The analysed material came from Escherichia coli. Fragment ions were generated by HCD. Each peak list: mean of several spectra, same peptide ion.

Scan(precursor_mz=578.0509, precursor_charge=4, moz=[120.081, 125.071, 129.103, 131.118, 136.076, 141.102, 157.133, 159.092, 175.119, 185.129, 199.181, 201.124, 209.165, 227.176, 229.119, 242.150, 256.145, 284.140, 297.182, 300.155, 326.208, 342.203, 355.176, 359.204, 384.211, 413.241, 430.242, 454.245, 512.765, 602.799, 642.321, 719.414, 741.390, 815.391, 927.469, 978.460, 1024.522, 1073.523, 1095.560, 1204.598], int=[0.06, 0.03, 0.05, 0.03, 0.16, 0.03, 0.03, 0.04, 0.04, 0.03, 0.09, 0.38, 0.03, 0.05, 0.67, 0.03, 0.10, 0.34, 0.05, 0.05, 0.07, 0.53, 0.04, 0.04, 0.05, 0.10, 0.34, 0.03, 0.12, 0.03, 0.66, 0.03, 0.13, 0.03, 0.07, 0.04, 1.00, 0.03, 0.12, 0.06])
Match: M(ox)ADRNLRDLLAPWVPDAPSR
Conf.: 0.90
Modified residues: oxidation on M1 | Elemental formula: C100H161N31O30S | Calculated mass: 2308.1746 Da | Bond coverage: 8 of 19 | From protein: UDP-N-acetylmuramoyl-L-alanyl-D-glutamate--2,6-diaminopimelate ligase (murE, P22188) | Protein positions: 1-20 | Order not fixed by the main ion series: M1-L10, P15-D16, P18-S19
Peaks accounted for:
157.13 → internal-LA-CO
159.09 → imm W
175.12 → y1
185.13 → internal-LA
199.18 → internal-LL-CO
201.12 → internal-DL-CO
227.18 → internal-LL
229.12 → internal-DL
256.15 → internal-PW-CO
284.14 → internal-PW
342.20 → internal-DLL
355.18 → internal-APW
359.20 → y3
413.24 → internal-DLLA
430.24 → y4
454.25 → internal-APWV
512.77 → y9(2+)
642.32 → y6
741.39 → y7
927.47 → y8
1024.52 → y9
1095.56 → y10